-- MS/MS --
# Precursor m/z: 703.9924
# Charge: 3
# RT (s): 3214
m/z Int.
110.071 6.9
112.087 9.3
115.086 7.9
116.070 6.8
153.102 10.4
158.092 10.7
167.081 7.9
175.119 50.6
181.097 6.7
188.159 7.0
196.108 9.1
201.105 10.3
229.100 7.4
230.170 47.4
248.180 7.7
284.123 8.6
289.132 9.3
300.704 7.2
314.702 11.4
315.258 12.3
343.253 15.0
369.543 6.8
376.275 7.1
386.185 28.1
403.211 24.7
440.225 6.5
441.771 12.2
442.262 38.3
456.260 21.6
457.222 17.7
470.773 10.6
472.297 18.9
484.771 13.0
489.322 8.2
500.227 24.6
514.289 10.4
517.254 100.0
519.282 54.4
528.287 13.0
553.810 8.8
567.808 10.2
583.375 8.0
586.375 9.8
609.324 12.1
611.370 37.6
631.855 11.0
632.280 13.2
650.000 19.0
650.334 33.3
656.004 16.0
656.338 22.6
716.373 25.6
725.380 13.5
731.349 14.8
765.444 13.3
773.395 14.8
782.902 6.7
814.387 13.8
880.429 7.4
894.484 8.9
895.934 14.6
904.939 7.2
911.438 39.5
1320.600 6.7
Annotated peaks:
* 175.12 = y1
* 403.21 = y3
* 517.25 = y4
* 632.28 = y5
* 731.35 = y6
* 343.25 = b1
* 472.30 = b2
* 314.70 = b3^2
* 456.26 = b6^2
* 484.77 = b7^2
* 158.09 = y1-NH3
* 289.13 = y2-NH3
* 386.19 = y3-NH3
* 500.23 = y4-NH3
* 814.39 = y7-CH4SO
* 911.44 = y8-CH4SO
* 611.37 = b3-NH3
* 765.44 = b5-NH3
* 894.48 = b6-NH3
* 519.28 = b8-H3PO4^2
* 567.81 = b9-H3PO4^2
* 315.26 = a1
* 201.11 = int(PM-CO)
* 229.10 = int(PM)
* 284.12 = int(PGE)
* 440.23 = int(ERPG)
* 112.09 = immonium R-NH3
* 230.17 = cleaved tag
Assignment: (+229.16)-IERPGEGS(+79.97)PM(+15.99)VDNPMR
Confidence in the match: very strong
Modified residues: a TMT 6/10/11-plex tag on the N-terminus, phosphorylation on S8 and oxidation on M10
Theoretical neutral mass: 2108.9587 Da
Matched intensity: 59%
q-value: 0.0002
Source protein: E3 ubiquitin-protein ligase UHRF1 (UHRF1, Q96T88)
Residues: 280-295
Protein's organism: Homo sapiens
Order taken from the database: P4-E6, S8-M10, P14-M15

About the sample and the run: Sample source (organism): Homo sapiens. The sample: strain: KKU-213; material: biliary tract cancer cells; extract: IMAC phosphopeptide enrichment. Digestion was done with trypsin. Spectra were acquired on Q Exactive.